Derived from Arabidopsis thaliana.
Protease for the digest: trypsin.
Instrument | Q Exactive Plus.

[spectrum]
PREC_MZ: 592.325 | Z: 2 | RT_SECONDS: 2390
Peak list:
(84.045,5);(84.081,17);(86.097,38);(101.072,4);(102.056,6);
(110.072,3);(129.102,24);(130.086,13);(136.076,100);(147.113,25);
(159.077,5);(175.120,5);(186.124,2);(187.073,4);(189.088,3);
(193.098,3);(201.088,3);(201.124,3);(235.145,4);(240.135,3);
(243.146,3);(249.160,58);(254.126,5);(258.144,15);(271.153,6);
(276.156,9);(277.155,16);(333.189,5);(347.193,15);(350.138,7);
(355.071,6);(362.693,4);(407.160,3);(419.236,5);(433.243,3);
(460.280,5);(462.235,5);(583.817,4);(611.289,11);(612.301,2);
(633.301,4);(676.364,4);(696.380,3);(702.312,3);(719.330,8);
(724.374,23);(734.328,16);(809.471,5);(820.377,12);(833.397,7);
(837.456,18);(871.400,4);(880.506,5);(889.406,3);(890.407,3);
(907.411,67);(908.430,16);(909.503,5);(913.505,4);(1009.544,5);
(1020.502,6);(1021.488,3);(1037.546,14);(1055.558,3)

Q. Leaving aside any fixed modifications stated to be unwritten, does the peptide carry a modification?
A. No reportable modification.

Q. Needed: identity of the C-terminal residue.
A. K, lysine.

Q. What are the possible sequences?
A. NRPNEIIAEK [near certain]

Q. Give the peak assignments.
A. 86.10 = imm(L/I) | 147.11 = y1 | 129.10 = y1-H2O | 724.37 = b6 | 837.46 = b7 | 84.08 = imm(K-NH3) | 258.14 = y2-H2O | 347.19 = y3 | 1037.55 = b9 | 130.09 = y1-NH3 | 611.29 = b5 | 276.16 = y2 | 102.06 = imm(E) | 271.15 = b2 | 1020.50 = b9-NH3 | 1009.54 = a9 | 809.47 = a7 | 254.13 = b2-NH3 | 84.05 = imm(E-H2O) | 460.28 = y4 | 419.24 = b7^2+ | 583.82 = p-NH3^2+ | 913.51 = y8 | 362.69 = b6^2+ | 696.38 = a6
Probably co-isolated: YLSTQEEASR (2+, m/z 592.29): 175.12 = y1 | 277.16 = b2 | 333.19 = y3 | 462.24 = y4 | 719.33 = y6 | 820.38 = y7 | 907.41 = y8